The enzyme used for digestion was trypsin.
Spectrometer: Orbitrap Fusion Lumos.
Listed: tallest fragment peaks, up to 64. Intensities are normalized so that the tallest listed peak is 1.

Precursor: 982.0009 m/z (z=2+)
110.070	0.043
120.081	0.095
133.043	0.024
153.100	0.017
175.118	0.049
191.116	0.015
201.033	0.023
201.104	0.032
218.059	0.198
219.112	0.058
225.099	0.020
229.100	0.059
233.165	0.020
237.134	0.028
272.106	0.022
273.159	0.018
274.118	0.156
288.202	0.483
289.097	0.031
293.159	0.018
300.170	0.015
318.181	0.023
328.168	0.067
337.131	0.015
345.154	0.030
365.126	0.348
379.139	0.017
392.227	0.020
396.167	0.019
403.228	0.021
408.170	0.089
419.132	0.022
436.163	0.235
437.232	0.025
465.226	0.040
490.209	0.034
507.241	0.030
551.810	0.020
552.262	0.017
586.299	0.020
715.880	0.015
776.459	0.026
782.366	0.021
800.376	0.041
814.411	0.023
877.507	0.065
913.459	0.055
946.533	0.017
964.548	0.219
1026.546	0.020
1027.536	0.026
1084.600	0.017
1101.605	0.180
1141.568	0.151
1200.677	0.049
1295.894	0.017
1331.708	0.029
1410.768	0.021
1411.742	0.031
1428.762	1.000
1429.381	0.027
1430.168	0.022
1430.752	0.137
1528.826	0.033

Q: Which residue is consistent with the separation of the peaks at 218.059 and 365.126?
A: For a gap of 147.067, the match is phenylalanine (F), with residue mass 147.068.

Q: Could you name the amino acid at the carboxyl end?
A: Arginine, R.

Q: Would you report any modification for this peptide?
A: Yes, report carbamidomethylation on C2.

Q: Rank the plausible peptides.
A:
1. GC[Carbamidomethyl]FAVPMVHSTFLIDLR, probability 0.99

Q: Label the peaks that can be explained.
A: y12 at 1428.762, y2 at 288.202, b3 at 365.126, b4 at 436.163, y8 at 964.548, b2 at 218.059, y9 at 1101.605, imm(F) at 120.081, a4 at 408.170, int VPM at 328.168, y7 at 877.507, int PM at 229.100, int FA at 219.112, y1 at 175.118, y10 at 1200.677, imm(H) at 110.070, int PMVH at 465.226, int PM-CO at 201.104, y12-NH3 at 1411.742, y11 at 1331.708, int VH at 237.134, y6 at 776.459, imm(C(cam)) at 133.043, int FAV at 318.181, y3 at 403.228, int HS at 225.099, y8-H2O at 946.533, int C[Carbamidomethyl]FA at 379.139, int PMVHS at 552.262, int FA-CO at 191.116, a3 at 337.131